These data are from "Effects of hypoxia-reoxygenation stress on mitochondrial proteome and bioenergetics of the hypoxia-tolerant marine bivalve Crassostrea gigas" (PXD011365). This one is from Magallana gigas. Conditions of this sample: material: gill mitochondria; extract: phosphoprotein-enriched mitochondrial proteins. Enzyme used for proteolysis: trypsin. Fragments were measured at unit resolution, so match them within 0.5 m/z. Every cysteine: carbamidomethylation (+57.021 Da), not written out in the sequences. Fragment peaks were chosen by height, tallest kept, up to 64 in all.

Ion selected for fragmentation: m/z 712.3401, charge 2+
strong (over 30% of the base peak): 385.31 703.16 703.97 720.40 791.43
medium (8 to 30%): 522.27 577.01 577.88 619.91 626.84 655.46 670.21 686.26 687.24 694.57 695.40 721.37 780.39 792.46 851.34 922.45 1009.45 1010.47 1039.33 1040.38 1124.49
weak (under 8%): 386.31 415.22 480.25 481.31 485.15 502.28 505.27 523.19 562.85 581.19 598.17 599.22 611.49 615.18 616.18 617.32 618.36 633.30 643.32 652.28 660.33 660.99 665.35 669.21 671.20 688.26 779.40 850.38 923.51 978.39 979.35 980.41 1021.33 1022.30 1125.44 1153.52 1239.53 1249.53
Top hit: NANDSMAPTHPIR - 99%
Mods: none
Molecular formula: C58H94N20O20S
Monoisotopic mass: 1422.6674 Da
Explained intensity: 61%
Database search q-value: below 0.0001
Measured neutral mass: 1422.666 Da
Marked peaks: 385.31 is y3 | 522.27 is y4 | 720.40 is y6 | 791.43 is y7 | 922.45 is y8 | 1009.45 is y9 | 1124.49 is y10 | 562.85 is y10++ | 619.91 is y11++ | 655.46 is y12++ | 415.22 is b4 | 502.28 is b5 | 633.30 is b6 | 1039.33 is b10 | 1249.53 is b12 | 485.15 is b5-NH3 | 615.18 is b6-H2O | 616.18 is b6-NH3 | 686.26 is b7-H2O | 687.24 is b7-NH3 | 1021.33 is b10-H2O | 1022.30 is b10-NH3 | 703.16 is prec-H2O++ | 386.31 is y3 isotope | 523.19 is y4 isotope | 688.26 is b7-NH3 isotope | 721.37 is y6 isotope | 792.46 is y7 isotope | 923.51 is y8 isotope | 1010.47 is y9 isotope | 1040.38 is b10 isotope | 1125.44 is y10 isotope